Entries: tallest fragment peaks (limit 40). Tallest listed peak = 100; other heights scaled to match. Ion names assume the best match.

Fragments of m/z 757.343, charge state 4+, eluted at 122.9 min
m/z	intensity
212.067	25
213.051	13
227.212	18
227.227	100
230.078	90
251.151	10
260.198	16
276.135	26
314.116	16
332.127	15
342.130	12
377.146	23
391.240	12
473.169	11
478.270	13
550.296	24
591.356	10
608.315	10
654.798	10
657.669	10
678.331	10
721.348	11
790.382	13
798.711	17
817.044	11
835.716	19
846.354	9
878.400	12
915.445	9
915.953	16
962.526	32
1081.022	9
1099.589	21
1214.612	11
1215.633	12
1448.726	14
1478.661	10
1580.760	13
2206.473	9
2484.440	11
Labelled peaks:
260.198: y2 +LK
391.240: y3 +M
478.270: y4 +S
591.356: y5 +L
962.526: y8 +EEI
1099.589: y9 +H
550.296: y9(2+)
1214.612: y10 +N[Deamidated]
1448.726: y12 +SF
790.382: y13(2+) +M
915.445: y15(2+) +HI
1081.022: y18(2+) +EAM
230.078: b2 +DN
377.146: b3 +F
212.067: b2-H2O
213.051: b2-NH3
251.151: internal-HI
276.135: internal-FQ
314.116: internal-MEA-H2O
332.127: internal-MEA
915.953: y15(2+) iso1
Top hit: DNFQETMEAMHIMSFN[Deamidated]HEEILSMLK (confidence 99%)
Modifications: deamidation on N16
Chemical formula: C130H200N32O43S4
Theoretical neutral mass: 3025.3330 Da
Explained intensity: 57%
Bonds covered: 13 of 24
Protein match: Myosin-10 isoform X1 (myh10, A0A8M3BA62)
Residues: 343-367
Protein's organism: Danio rerio
Neutral mass: 3025.343 Da

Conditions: The sample originates from Danio rerio. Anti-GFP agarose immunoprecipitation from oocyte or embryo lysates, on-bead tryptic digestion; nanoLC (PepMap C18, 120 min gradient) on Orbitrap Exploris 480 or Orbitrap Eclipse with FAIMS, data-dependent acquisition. Proteolytic enzyme: trypsin. Precursors were fragmented using HCD.